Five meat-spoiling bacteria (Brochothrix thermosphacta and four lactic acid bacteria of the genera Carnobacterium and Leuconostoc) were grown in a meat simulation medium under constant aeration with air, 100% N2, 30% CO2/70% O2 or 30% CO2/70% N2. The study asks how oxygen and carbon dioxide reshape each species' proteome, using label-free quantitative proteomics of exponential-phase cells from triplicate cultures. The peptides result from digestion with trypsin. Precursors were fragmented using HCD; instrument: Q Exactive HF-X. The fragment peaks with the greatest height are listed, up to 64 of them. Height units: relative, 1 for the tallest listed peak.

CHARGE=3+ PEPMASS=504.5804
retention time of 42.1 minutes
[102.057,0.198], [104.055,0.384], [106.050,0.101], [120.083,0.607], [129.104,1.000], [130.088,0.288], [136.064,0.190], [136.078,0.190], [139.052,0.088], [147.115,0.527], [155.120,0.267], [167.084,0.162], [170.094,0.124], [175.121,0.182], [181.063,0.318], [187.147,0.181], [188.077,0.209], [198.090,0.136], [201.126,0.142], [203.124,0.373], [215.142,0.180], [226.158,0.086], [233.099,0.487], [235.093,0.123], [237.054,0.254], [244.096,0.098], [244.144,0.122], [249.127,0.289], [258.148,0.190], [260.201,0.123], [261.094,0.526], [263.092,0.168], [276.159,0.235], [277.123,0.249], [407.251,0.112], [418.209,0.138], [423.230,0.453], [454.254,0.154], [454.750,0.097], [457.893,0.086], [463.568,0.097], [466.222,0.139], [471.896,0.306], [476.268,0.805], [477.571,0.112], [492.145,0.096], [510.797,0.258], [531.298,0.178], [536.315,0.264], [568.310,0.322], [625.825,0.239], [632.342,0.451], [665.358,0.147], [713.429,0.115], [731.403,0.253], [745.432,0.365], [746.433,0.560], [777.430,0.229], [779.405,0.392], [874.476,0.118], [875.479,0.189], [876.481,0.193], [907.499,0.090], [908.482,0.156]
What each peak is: 129.104 -> y1-H2O | 120.083 -> Imm-F | 147.115 -> y1 | 423.230 -> y3 | 779.405 -> y6 | 104.055 -> Imm-M | 568.310 -> y9++ | 130.088 -> y1-NH3 | 536.315 -> y4 | 510.797 -> y8++ | 625.825 -> y10++ | 276.159 -> y2 | 102.057 -> Imm-E | 258.148 -> y2-H2O | 454.254 -> y7++ | 665.358 -> y5 | 198.090 -> b2-CH4SO | 492.145 -> b4 | 907.499 -> y7
Call: NM(+15.99)DDLKNELFEK
Reliability: high
Modified residues: oxidation on M2
Molecular formula: C64H102N16O24S
Monoisotopic mass: 1510.6974 Da
Mass error: +14.5 ppm
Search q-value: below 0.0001
Observed mass: 1510.719 Da
Another precursor seems to contribute: MELTLNER (2+, m/z 503.26): 175.121 -> y1 | 261.094 -> b2 | 418.209 -> y3 | 531.298 -> y4 | 632.342 -> y5 | 745.432 -> y6 | 874.476 -> y7